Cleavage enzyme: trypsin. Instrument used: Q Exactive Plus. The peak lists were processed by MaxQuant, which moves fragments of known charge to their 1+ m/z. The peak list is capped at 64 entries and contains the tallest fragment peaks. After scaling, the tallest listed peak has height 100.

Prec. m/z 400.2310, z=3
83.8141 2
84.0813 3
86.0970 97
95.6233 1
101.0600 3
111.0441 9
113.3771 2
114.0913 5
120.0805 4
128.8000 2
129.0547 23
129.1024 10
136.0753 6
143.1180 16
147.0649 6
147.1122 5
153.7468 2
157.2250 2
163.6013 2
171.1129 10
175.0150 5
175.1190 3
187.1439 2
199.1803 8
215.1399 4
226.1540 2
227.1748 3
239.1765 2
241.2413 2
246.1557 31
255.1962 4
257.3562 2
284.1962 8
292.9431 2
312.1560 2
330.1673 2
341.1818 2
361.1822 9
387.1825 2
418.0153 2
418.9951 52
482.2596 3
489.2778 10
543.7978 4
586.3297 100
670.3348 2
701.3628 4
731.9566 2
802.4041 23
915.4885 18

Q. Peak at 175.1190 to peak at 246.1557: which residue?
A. gap=71.0367; residue=alanine (A); residue mass=71.0371

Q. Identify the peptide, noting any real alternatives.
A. LGIITDPKDAR
Confidence: near certain

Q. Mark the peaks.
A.
mz,ion
175.1190,y1 +R
246.1557,y2 +A
361.1822,y3 +D
489.2778,y4 +K
586.3297,y5 +P
701.3628,y6 +D
802.4041,y7 +T
915.4885,y8 +I
171.1129,b2 +LG
284.1962,b3 +I
143.1180,a2
187.1439,IT-CO internal
199.1803,II-CO internal
215.1399,IT internal
226.1540,PK internal
227.1748,II internal
312.1560,ITD-H2O internal
330.1673,ITD internal
341.1818,DPK internal
84.0813,imm(K-NH3)
86.0970,imm(L/I)

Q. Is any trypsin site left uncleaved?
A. 1 altogether: after K8.

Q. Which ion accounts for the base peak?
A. At m/z 586.3297 the ion is y5, which denotes the last 5 residues (PKDAR), charge 1+.

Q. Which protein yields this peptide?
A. Xaa-Pro aminopeptidase (SAMN05444388_103261, A0A1M5KY96), residues 358 to 368.